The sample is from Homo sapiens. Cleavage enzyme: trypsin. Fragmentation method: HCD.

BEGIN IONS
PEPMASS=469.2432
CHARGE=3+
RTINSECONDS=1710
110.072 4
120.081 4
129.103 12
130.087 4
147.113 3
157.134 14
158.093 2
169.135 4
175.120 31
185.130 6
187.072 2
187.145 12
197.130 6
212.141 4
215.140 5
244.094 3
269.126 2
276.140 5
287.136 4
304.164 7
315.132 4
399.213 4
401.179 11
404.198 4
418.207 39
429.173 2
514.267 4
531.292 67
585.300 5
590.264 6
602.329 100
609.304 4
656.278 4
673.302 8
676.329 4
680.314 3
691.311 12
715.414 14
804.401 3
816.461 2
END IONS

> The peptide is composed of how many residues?
12 amino acid residues.

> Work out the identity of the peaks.
175.120 y1, 304.164 y2, 418.207 y3, 531.292 y4, 602.329 y5, 715.414 y6, 816.461 y7, 276.140 b2, 404.198 b3, 590.264 b5, 691.311 b6, 804.401 b7, 158.093 y1-NH3, 287.136 y2-NH3, 401.179 y3-NH3, 514.267 y4-NH3, 585.300 y5-NH3, 212.141 b2-CH4SO, 673.302 b6-H2O, 157.134 int LA-CO, 185.130 int LA, 187.072 int GE, 187.145 int TL-CO, 197.130 int TL-H2O, 215.140 int TL, 244.094 int NE, 315.132 int QGE

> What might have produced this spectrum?
M(ox)KQGETLALNER
How sure: 0.95

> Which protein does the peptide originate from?
Beta-adrenergic receptor kinase 1 (GRK2, P25098), residues 229 to 240; it is shared, with other genes numbering 1.

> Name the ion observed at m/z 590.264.
Identity of m/z 590.264: b5 - the first 5 residues (MKQGE), charge 1+.

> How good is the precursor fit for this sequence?
The calculated m/z is 469.2416, so the error is +3.3 ppm.

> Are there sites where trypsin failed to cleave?
After K2; 1 in total.